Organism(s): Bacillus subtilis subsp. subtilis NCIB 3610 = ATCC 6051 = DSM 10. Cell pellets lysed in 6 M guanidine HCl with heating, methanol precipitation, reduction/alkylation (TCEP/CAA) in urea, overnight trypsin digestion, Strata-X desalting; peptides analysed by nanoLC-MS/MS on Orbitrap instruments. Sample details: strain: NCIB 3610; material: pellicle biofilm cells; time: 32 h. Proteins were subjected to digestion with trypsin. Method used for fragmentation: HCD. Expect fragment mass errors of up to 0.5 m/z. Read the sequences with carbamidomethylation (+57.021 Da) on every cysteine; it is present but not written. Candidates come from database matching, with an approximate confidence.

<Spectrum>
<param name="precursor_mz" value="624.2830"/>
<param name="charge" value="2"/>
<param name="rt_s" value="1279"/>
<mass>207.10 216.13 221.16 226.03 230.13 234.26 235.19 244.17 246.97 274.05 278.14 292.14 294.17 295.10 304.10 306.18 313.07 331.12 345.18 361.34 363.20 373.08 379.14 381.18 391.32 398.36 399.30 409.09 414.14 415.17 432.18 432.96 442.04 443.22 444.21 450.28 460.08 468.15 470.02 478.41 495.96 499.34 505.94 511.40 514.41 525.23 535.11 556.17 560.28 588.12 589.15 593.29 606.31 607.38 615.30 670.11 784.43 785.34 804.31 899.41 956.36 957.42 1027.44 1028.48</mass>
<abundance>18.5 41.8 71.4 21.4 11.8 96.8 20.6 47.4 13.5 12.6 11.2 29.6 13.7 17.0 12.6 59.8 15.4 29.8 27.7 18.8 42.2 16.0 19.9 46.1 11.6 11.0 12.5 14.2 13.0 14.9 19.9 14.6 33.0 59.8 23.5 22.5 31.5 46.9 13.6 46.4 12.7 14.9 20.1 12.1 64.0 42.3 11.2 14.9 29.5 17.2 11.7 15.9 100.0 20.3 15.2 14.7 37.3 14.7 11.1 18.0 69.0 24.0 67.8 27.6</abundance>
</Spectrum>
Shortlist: {"GYAGDNNLHMR": "99%"}
Error: +0.1 ppm
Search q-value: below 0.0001
Protein match: DNA polymerase III PolC-type (polC, P13267)
Protein positions: 1012-1022
Neutral mass: 1246.551 Da
Residues whose order the peaks leave open: G1-Y2, M10-R11
Interpreted peaks:
221.16: b2
274.05: b3-18
292.14: b3
306.18: y2
331.12: b4-18
443.22: y3
444.21: y3 iso1
450.28: y7^2
514.41: y9^2
556.17: y4
560.28: b6-18
615.30: prec-18^2
784.43: y6
785.34: y6 iso1
899.41: y7
956.36: y8
957.42: y8 iso1
1027.44: y9
1028.48: y9 iso1